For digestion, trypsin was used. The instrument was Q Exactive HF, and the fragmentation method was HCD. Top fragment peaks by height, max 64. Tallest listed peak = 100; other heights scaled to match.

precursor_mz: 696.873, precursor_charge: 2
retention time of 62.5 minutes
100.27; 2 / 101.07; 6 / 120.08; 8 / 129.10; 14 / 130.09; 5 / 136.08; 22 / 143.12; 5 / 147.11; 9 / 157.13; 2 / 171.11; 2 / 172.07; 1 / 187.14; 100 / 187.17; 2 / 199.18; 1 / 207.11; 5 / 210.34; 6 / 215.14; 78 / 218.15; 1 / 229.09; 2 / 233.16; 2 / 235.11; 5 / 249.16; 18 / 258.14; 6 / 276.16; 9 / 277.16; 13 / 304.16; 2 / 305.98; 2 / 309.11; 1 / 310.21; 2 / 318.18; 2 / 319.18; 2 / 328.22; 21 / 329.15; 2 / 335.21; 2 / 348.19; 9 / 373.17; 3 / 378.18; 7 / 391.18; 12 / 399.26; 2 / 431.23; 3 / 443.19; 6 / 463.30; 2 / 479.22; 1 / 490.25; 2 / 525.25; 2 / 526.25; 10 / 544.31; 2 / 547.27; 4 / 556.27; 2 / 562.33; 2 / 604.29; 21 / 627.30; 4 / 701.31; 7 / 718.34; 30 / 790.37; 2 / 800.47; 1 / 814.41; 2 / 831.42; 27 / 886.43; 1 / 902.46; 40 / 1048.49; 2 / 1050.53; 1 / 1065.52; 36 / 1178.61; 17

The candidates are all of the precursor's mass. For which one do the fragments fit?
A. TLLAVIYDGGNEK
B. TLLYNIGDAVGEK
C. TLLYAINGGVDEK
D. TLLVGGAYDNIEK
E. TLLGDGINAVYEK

C
Match counts for b and y ions: 7 for A, 7 for B, 14 for C, 7 for D and 6 for E.

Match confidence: 0.99
Peaks accounted for: y1-H2O 129.10 | y1-NH3 130.09 | imm Y 136.08 | y1 147.11 | internal NG 172.07 | a2 187.14 | internal YA-CO 207.11 | b2 215.14 | internal NGG 229.09 | internal YA 235.11 | internal LY-CO 249.16 | y2-H2O 258.14 | y2 276.16 | internal LY 277.16 | b3-H2O 310.21 | b3 328.22 | internal GGVD 329.15 | internal LYA 348.19 | y3-H2O 373.17 | y3 391.18 | y4 490.25 | b5-H2O 544.31 | y5 547.27 | b5 562.33 | y6 604.29 | y7-NH3 701.31 | y7 718.34 | y8 831.42 | y9 902.46 | y10-NH3 1048.49 | y10 1065.52 | y11 1178.61